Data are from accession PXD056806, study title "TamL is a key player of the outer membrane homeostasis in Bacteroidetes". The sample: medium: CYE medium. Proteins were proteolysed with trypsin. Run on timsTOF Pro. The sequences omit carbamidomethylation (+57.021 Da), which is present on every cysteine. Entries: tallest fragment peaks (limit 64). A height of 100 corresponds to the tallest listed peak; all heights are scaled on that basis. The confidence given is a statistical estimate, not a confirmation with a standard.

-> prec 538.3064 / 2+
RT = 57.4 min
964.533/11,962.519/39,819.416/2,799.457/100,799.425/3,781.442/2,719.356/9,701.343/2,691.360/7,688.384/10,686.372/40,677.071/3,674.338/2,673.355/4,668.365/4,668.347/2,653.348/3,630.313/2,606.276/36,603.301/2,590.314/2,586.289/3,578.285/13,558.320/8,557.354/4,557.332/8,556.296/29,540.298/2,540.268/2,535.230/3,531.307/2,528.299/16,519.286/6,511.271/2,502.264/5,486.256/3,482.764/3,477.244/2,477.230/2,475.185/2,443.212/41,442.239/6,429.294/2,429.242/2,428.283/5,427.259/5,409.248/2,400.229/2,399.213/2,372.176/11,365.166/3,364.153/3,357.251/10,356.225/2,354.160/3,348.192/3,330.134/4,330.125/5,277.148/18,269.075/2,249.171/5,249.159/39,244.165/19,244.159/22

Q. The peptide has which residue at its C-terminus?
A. Lysine [K].

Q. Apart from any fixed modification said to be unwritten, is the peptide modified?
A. The answer is no.

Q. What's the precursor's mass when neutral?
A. Computed: 1074.598 Da. Method: (m/z − 1.00728) × 2.

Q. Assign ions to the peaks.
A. {"244.165": "y2", "249.159": "a2", "357.251": "y3", "372.176": "int LEE", "400.229": "y7²⁺", "428.283": "y4", "443.212": "int LEEA", "519.286": "b4", "540.298": "y5-NH3", "557.332": "y5", "630.313": "b5-H2O", "668.365": "y6-H2O", "686.372": "y6", "701.343": "b6-H2O", "719.356": "b6", "781.442": "y7-H2O", "799.457": "y7", "962.519": "y8"}

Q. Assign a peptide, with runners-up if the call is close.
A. IYLEEAIPK, secure, 99%